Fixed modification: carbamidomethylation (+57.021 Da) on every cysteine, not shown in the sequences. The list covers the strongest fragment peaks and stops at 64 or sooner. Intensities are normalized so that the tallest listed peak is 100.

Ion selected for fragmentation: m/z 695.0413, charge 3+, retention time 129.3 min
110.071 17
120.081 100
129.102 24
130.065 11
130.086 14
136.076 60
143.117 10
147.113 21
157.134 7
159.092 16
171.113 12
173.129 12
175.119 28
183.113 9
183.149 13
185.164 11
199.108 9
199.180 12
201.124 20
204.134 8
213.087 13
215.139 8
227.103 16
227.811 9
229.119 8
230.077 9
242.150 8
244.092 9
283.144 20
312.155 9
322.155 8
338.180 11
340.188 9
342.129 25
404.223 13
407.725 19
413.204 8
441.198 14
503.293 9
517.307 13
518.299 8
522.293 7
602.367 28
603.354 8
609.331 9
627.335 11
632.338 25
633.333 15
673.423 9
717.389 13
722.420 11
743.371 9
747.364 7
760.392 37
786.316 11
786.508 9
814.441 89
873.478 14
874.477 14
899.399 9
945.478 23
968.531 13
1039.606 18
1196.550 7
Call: PIESLSLIDAVMPDVVQTR
Estimated probability: 98%
Calculated monoisotopic mass: 2082.1031 Da; Error: -0.5 ppm; Bonds covered: 10 of 18; Observed mass: 2082.102 Da; Order not fixed by the main ion series: P1-E3, S4-S6, L7-D9, A10-V11, Q17-T18
Annotated peaks:
110.071 17 unknown
120.081 100 unknown
129.102 24 unknown
130.065 11 unknown
130.086 14 unknown
136.076 60 unknown
143.117 10 unknown
147.113 21 unknown
157.134 7 unknown
159.092 16 unknown
171.113 12 unknown
173.129 12 unknown
175.119 28 y1
183.113 9 unknown
183.149 13 a2
185.164 11 unknown
199.108 9 unknown
199.180 12 unknown
201.124 20 unknown
204.134 8 unknown
213.087 13 unknown
215.139 8 unknown
227.103 16 unknown
227.811 9 unknown
229.119 8 unknown
230.077 9 unknown
242.150 8 unknown
244.092 9 unknown
283.144 20 unknown
312.155 9 int PDV
322.155 8 unknown
338.180 11 unknown
340.188 9 b3
342.129 25 unknown
404.223 13 y3
407.725 19 y7++
413.204 8 unknown
441.198 14 unknown
503.293 9 y4
517.307 13 unknown
518.299 8 unknown
522.293 7 b5-H2O
602.367 28 y5
603.354 8 unknown
609.331 9 unknown
627.335 11 b6
632.338 25 unknown
633.333 15 unknown
673.423 9 unknown
717.389 13 y6
722.420 11 unknown
743.371 9 unknown
747.364 7 unknown
760.392 37 unknown
786.316 11 unknown
786.508 9 unknown
814.441 89 y7
873.478 14 unknown
874.477 14 unknown
899.399 9 unknown
945.478 23 y8
968.531 13 b9
1039.606 18 unknown
1196.550 7 unknown

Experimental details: The sample is from Mus musculus. Peptides were generated by digestion with trypsin. MS2 spectra: HCD, acquired on Orbitrap Exploris 480.